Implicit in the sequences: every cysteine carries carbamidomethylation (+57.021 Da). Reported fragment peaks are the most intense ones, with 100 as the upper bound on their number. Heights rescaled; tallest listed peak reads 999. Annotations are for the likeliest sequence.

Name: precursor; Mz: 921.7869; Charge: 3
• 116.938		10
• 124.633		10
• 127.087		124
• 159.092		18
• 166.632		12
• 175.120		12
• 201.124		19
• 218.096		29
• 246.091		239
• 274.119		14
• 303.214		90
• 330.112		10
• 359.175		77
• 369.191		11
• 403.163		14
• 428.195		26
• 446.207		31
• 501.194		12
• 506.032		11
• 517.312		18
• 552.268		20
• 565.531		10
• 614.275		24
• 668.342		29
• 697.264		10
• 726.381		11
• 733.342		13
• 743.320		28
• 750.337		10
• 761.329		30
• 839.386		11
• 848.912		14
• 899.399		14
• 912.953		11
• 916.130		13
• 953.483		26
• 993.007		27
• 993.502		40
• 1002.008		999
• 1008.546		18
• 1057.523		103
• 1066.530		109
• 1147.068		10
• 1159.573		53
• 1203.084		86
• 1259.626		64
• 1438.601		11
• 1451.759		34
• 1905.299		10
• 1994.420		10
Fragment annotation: {"y1": 175.120, "y2": 303.214, "y4": 517.312, "y8": 1008.546, "y13": 1451.759, "y13++": 726.381, "y17++": 953.483, "y18++": 1002.008, "y19++": 1066.530, "y20++": 1159.573, "y21++": 1203.084, "y22++": 1259.626, "b2": 246.091, "b3": 359.175, "b4": 446.207, "b6": 761.329, "y18-H2O++": 993.007, "y18-NH3++": 993.502, "y19-H2O++": 1057.523, "b4-H2O": 428.195, "b5-H2O": 614.275, "b6-H2O": 743.320, "a2": 218.096, "internal-LS": 201.124, "internal-SW": 274.119, "internal-SWE": 403.163, "internal-PPLED": 552.268, "imm W": 159.092}
Candidate sequences: {"[Carbamyl]-AMLSWEPPLEDGGSEITNYIVDKR": "90%"}
Modified residues: carbamylation on the N-terminus | Calculated mass: 2762.3221 Da | Error: +6.0 ppm | Explained intensity: 86% | Protein: Titin (TTN, Q8WZ42) | Protein positions: 20332-20355 | Taxon: Homo sapiens | Order not shown by the fragments: A1-M2, P8-D11, G12-I16, T17-I20, V21-D22

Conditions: Sample from Homo sapiens. Conditions of this sample: clinical group: histologically normal; time: adult; material: heart; extract: SDS-PAGE gel protein fractionation; method: gel fractionation, LTQ Orbitrap Velos; fraction: 03. Enzyme used for proteolysis: trypsin. MS/MS fragmentation: HCD.